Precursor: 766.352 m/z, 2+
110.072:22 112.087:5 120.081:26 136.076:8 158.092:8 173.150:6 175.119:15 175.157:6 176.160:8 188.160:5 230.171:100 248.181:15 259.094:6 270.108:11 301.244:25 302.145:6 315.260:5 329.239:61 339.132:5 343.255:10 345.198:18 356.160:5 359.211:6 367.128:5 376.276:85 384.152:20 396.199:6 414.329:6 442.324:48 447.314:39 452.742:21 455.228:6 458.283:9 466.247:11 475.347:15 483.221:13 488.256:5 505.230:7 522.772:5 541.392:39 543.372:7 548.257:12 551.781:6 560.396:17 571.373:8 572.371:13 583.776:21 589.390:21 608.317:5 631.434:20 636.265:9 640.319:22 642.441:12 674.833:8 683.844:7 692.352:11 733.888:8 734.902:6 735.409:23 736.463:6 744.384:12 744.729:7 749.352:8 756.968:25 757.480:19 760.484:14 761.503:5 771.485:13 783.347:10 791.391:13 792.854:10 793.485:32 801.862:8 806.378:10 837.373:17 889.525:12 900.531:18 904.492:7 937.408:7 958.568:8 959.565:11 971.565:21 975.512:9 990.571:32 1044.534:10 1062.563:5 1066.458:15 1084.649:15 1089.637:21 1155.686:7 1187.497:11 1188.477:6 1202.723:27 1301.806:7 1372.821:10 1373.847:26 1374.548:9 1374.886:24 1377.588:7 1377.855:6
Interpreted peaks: 175.119 y1 +R; 466.247 y4 +FSG; 783.347 y7 +GME; 1187.497 y10 +C(+57.02)ML; 345.198 b1 +(+229.16)-D; 505.230 b2 +C(+57.02); 636.265 b3 +M; 749.352 b4 +L; 806.378 b5 +G; 937.408 b6 +M; 1066.458 b7 +E; 158.092 y1-NH3; 302.145 y3-NH3; 112.087 immonium R-NH3; 120.081 immonium F; 230.171 cleaved tag
Proposed peptide: (+229.16)-DC(+57.02)MLGMEFSGR, 0.90
Mods: a TMT 6/10/11-plex tag on the N-terminus and carbamidomethylation on C2; Formula: C60[13C]4H103N16[15N]O20S3; Calculated monoisotopic mass: 1530.6832 Da; Intensity explained: 18%; Protein: Fatty acid synthase (Fasn, P12785); Protein's organism: Rattus norvegicus; Precursor neutral mass: 1530.689 Da

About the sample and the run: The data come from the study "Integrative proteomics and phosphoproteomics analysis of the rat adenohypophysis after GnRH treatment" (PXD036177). Species sampled: Rattus norvegicus. Conditions of this sample: material: adenohypophysis; multiplexed conditions: negative control and GnRH (gonadorelin) treated. Protease: trypsin. How were the spectra acquired? On Q Exactive HF, using HCD.